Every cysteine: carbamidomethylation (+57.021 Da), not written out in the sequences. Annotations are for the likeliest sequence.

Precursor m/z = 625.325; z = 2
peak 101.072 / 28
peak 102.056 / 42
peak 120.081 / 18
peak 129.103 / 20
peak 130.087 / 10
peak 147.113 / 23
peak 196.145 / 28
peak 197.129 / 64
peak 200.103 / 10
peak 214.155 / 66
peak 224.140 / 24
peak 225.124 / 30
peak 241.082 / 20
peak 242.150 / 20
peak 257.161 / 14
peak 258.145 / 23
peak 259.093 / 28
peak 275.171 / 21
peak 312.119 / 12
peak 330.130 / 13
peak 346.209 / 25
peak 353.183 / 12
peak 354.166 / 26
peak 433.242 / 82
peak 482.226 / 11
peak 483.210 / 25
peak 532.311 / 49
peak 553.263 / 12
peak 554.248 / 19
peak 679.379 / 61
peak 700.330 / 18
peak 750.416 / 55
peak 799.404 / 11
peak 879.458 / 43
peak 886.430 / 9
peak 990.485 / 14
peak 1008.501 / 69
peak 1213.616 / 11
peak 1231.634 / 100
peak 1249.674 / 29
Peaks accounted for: [(101.072, "a1"), (102.056, "immonium E"), (120.081, "immonium F"), (129.103, "y1-H2O"), (130.087, "y1-NH3"), (147.113, "y1"), (200.103, "internal AQ"), (214.155, "a2"), (224.140, "b2-H2O"), (225.124, "b2-NH3"), (241.082, "internal EE-H2O"), (242.150, "b2"), (257.161, "y2-H2O"), (258.145, "y2-NH3"), (259.093, "internal EE"), (275.171, "y2"), (312.119, "internal EEA-H2O"), (330.130, "internal EEA"), (346.209, "y3"), (353.183, "b3-H2O"), (354.166, "b3-NH3"), (433.242, "y4"), (482.226, "b4-H2O"), (483.210, "b4-NH3"), (532.311, "y5"), (553.263, "b5-H2O"), (554.248, "b5-NH3"), (679.379, "y6"), (700.330, "b6-H2O"), (750.416, "y7"), (799.404, "b7-H2O"), (879.458, "y8"), (886.430, "b8-H2O"), (990.485, "y9-H2O"), (1008.501, "y9")]
Best candidate: QLEEAFVSAQK
Match confidence: secure, 99%
Next best: none
Modifications: none; Theoretical neutral mass: 1248.6350 Da; Bonds covered: 9 of 10; Measured neutral mass: 1248.635 Da; Order not fixed by the main ion series: Q1-L2

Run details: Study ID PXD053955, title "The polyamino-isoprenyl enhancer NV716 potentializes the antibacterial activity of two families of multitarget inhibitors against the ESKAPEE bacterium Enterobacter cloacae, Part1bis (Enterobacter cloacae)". The specimen is from Enterobacter cloacae. Recorded for this sample: strain: ATCC 23355; material: cell lysate; extract: streptavidin enrichment of click-labelled proteins. Cleaved with trypsin. Acquisition was done on Q Exactive Plus. The software merged each recognised isotope cluster into one peak at charge 1.